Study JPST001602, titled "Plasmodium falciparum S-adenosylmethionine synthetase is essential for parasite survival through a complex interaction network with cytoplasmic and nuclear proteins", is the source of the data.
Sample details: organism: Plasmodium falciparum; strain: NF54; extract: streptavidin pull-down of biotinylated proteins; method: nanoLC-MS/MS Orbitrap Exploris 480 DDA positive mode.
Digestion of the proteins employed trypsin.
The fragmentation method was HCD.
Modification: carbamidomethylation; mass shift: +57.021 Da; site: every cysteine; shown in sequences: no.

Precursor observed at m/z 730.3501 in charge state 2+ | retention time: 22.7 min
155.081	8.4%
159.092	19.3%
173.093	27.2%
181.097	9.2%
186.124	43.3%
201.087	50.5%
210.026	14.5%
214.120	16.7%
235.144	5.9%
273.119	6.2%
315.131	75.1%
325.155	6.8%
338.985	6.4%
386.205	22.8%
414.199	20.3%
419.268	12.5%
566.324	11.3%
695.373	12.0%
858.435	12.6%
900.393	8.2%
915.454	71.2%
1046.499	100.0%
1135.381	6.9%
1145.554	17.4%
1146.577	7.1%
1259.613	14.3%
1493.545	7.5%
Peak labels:
a2: 173.09
GK internal: 186.12
b2: 201.09
NV internal: 214.12
b3: 315.13
a4: 386.21
b4: 414.20
y4: 419.27
y5: 566.32
y6: 695.37
y7: 858.44
y8: 915.45
y9: 1046.50
y10: 1145.55
y11: 1259.61
Interpretation: AENVMGYEFSGKK
Conf.: very strong, 99%
Modified residues: none; Chemical formula: C64H98N16O21S; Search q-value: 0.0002; Precursor neutral mass: 1458.686 Da